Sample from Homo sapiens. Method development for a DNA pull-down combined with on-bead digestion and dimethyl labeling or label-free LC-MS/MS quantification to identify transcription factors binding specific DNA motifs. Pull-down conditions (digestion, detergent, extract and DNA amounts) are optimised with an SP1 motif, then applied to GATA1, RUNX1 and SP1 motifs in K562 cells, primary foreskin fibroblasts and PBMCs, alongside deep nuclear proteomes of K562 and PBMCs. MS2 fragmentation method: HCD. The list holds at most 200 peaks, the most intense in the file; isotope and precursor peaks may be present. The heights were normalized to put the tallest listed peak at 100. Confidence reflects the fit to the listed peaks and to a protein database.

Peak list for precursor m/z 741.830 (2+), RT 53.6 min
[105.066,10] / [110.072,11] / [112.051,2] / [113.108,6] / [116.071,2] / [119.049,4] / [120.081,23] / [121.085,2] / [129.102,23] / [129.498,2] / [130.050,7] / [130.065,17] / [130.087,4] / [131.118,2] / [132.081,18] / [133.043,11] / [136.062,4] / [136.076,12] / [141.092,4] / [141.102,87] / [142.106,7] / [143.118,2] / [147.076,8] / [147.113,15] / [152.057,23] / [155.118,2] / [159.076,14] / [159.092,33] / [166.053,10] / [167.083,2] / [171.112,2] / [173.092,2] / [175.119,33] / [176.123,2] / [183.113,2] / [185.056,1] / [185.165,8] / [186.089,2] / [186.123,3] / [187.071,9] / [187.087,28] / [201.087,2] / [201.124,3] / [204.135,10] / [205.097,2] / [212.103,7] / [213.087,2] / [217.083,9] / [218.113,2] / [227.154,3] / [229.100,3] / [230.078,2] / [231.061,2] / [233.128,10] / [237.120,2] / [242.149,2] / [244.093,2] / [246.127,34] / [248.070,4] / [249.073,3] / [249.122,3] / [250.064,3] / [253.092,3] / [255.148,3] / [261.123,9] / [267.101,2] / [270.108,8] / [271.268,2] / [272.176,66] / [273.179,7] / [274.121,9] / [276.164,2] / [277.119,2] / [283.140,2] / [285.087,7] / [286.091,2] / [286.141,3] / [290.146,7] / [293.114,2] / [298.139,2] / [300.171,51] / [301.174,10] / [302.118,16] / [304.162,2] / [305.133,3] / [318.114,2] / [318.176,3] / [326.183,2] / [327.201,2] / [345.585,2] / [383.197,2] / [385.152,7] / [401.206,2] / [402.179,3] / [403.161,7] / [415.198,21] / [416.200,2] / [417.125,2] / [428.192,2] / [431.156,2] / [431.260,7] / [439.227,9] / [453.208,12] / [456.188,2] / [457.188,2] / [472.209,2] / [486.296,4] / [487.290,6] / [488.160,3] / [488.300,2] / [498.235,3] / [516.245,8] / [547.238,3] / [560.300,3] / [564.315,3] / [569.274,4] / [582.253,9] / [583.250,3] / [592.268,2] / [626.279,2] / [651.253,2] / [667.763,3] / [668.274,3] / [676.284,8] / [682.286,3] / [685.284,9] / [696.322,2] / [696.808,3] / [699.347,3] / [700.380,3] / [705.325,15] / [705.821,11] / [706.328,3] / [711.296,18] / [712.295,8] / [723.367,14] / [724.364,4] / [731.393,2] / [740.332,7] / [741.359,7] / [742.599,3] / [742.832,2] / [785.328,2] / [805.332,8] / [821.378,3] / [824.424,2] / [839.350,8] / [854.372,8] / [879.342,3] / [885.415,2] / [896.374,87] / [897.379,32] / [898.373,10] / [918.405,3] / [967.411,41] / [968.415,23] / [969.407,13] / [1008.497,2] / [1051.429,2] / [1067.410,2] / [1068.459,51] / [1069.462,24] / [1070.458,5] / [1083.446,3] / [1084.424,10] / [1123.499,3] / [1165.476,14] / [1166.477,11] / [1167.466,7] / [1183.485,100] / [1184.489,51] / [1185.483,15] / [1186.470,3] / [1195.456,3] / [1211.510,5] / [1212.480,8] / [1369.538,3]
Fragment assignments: 175.12 y1, 290.15 y2, 453.21 y3, 582.25 y4, 711.30 y5, 839.35 y6, 896.37 y7, 967.41 y8, 1068.46 y9, 1183.49 y10, 685.28 y11(2+), 300.17 b2, 415.20 b3, 516.25 b4, 879.34 y7-NH3, 1051.43 y9-NH3, 1165.48 y10-H2O, 676.28 y11-H2O(2+), 498.24 b4-H2O, 569.27 b5-H2O, 272.18 a2, 173.09 internal TA, 186.09 internal GQ, 217.08 internal DT, 293.11 internal EY, 385.15 internal WDT-H2O, 403.16 internal WDT, 136.08 Y immonium, 159.09 W immonium, 176.12 y1 M+1, 273.18 a2 M+1, 301.17 b2 M+1, 416.20 b3 M+1, 712.30 y5 M+1, 897.38 y7 M+1, 968.42 y8 M+1, 1069.46 y9 M+1, 1070.46 y9 M+2, 1166.48 y10-H2O M+1, 1184.49 y10 M+1, 1185.48 y10 M+2
Top candidate: LWDTAGQEEYDR
Certainty: almost certain, 99%
Chemical formula: C64H91N17O24; Matched intensity: 50%; Bond coverage: 11 of 11; Protein match: Rho-related GTP-binding protein RhoG (RHOG, P84095); Residues the ladder does not order: none